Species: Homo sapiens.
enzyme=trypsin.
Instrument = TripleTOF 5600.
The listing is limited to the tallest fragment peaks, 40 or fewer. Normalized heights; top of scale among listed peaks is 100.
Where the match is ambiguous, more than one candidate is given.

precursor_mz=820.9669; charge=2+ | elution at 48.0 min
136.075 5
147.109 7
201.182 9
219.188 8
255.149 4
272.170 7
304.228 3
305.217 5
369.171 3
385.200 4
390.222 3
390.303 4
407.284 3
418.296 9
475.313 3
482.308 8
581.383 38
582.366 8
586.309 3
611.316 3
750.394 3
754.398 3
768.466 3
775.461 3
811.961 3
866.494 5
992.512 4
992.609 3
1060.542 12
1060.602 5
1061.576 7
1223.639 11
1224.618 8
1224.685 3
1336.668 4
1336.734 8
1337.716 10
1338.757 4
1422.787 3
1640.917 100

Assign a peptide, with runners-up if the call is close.
[iTRAQ8plex]-IGGNEGIDVPIPR (secure, 99%)

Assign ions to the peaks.
255.15  y2-NH3+
272.17  y2+
390.30  a1+
418.30  b1+
475.31  b2+
482.31  y4+
581.38  y5+
811.96  precursor-H2O++
866.49  y8+
1060.54  b8+
1223.64  y12+
1640.92  precursor+

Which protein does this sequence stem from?
Far upstream element-binding protein 1 (FUBP1, Q96AE4), residues 272 to 284.

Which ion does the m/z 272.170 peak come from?
It is y2+ at m/z 272.170: the last 2 residues (PR), charge 1+.